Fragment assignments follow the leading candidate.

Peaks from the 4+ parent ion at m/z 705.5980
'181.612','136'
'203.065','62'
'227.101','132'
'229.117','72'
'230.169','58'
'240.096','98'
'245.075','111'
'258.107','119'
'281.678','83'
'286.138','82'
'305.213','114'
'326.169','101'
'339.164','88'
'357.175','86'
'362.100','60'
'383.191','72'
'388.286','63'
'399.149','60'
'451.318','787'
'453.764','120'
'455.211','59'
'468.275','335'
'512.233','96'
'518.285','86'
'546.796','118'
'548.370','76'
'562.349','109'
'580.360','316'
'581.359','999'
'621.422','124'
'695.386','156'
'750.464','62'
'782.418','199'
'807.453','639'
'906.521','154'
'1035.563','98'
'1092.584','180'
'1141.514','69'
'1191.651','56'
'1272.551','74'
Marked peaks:
* 203.065 = internal SD
* 227.101 = internal PE
* 229.117 = internal EV
* 240.096 = internal EQ-H2O
* 245.075 = internal DE
* 258.107 = internal EQ
* 281.678 = y2-H2O²⁺
* 286.138 = internal VEG
* 305.213 = tag ion
* 326.169 = internal PEV
* 339.164 = internal VEQ-H2O
* 357.175 = internal VEQ
* 362.100 = internal MDD
* 451.318 = y1
* 455.211 = internal PEVE
* 468.275 = b1
* 512.233 = internal PEVEG
* 562.349 = y2-H2O
* 580.360 = y2
* 581.359 = b2
* 695.386 = y3
* 782.418 = y4
* 807.453 = b4
* 906.521 = b5
* 1035.563 = b6
* 1092.584 = b7
* 1141.514 = y7
* 1191.651 = b8
* 1272.551 = y8
Candidates, best first:
  [TMTpro]-YIPEVEGVEQVMDDESDEK[TMTpro] - near certain
Molecular formula: C109[13C]14H193N23[15N]4O45S
Calculated monoisotopic mass: 2818.3716 Da
Share of listed intensity explained: 85%
Cleavages seen: 13 of 18
Protein match: NFU1 iron-sulfur cluster scaffold homolog, mitochondrial (NFU1, Q9UMS0)
Observed mass: 2818.363 Da
Cleavage: one end was not made by the enzyme
Residues the ladder does not order: P3-E4, E9-V11, D13-E15

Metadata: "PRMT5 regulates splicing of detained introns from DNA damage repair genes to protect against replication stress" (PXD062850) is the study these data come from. The biological source of the sample is Homo sapiens. Recorded for this sample: material: Merkel cell carcinoma cells. Protease for the digest: trypsin. Setup: Orbitrap Eclipse, HCD.